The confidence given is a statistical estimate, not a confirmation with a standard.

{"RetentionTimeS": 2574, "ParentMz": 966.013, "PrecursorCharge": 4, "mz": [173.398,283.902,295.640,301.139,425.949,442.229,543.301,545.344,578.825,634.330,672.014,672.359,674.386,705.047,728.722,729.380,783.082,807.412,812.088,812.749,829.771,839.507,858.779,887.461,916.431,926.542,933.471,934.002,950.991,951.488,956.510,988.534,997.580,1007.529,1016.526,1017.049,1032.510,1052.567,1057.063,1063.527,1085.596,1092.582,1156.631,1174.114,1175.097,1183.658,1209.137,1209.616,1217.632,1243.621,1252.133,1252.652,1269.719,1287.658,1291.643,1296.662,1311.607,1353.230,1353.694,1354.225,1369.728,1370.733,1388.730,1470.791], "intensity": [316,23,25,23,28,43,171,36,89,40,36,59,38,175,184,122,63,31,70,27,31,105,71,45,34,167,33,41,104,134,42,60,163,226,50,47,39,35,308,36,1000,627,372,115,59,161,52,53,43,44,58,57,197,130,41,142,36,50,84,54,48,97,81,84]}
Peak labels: 545.344 = y5+; 674.386 = y6+ +E; 988.534 = y9+ +TNV; 1085.596 = y10+ +P; 543.301 = y10++; 1156.631 = y11+ +A; 578.825 = y11++; 1269.719 = y12+ +I; 950.991 = b19++; 634.330 = b19+++; 1007.529 = b20++ +L; 672.014 = b20+++; 1057.063 = b21++ +V; 705.047 = b21+++; 1092.582 = b22++ +A; 728.722 = b22+++; 1174.114 = b23++ +Y; 783.082 = b23+++; 1217.632 = b24++ +S; 812.088 = b24+++; 1296.662 = b26++ +SA; 1353.230 = b27++ +I; 1388.730 = b28++ +A; 1353.694 = y27-NH3++; 1209.137 = b24-NH3++; 1252.133 = b25-H2O++; 1252.652 = b25-NH3++; 1287.658 = b26-H2O++; 951.488 = b19++ isotope
Peptide call: LLGADVFLGHDGAHIQGAQLVAYSSAIAPTNVELVASR [90%]
Mods: none
Formula: C172H274N48O53
Calculated mass: 3860.0221 Da
Intensity explained: 67%
Bonds covered: 12 of 37
Taxon: Ferrimicrobium acidiphilum
Precursor neutral mass: 3860.023 Da
Order not shown by the fragments: L1-Q19, S25-A26, T30-V32, L34-R38

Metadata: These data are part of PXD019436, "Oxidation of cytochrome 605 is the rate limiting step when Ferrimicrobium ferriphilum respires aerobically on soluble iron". Sampled organism(s): Ferrimicrobium acidiphilum DSM 19497. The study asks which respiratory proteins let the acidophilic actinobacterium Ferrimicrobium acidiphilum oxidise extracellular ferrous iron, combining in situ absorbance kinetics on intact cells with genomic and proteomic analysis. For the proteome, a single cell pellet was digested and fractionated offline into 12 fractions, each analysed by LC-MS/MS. Cells lysed in 1% SDS with sonication, reduced with TCEP, alkylated with iodoacetamide, chloroform-methanol precipitated, trypsin digested, SepPak cleaned, basic reverse phase fractionated into 12 fractions; nano C18 LC on Orbitrap Fusion, DDA HCD. Sample details: run type: fraction series; strain: DSM 19497; material: cells; fraction: basic reverse phase fraction 04. The peptides result from digestion with trypsin. Spectra from Orbitrap Fusion, fragmentation method HCD.